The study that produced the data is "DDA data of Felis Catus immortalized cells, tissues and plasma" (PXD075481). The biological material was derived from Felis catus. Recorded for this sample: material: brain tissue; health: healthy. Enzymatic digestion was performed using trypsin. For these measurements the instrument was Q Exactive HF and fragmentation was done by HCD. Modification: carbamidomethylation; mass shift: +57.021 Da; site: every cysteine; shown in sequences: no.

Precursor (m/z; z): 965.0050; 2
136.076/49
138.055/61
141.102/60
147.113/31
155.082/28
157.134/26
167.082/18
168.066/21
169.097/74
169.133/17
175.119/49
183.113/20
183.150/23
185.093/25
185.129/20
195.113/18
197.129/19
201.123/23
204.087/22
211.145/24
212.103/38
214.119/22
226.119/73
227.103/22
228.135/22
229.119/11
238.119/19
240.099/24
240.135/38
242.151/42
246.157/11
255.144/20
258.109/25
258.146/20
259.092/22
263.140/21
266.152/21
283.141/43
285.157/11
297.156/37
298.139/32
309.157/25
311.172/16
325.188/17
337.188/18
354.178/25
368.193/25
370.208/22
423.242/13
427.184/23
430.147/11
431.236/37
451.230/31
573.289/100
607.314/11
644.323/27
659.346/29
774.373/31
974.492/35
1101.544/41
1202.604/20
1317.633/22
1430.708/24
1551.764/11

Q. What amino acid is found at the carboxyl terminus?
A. R (arginine).

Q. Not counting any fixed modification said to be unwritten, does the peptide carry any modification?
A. No modification to report.

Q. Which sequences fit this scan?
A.
  LQQELDDLTVDLDQQR - probable

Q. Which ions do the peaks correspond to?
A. y1 = 175.119; b2 = 242.151; b3 = 370.208; y3 = 431.236; y5 = 659.346; y6 = 774.373; y8 = 974.492; y10 = 1202.604; y11 = 1317.633; y12 = 1430.708

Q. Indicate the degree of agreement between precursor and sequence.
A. The calculated m/z comes out at 964.9816, for an error of +24.2 ppm.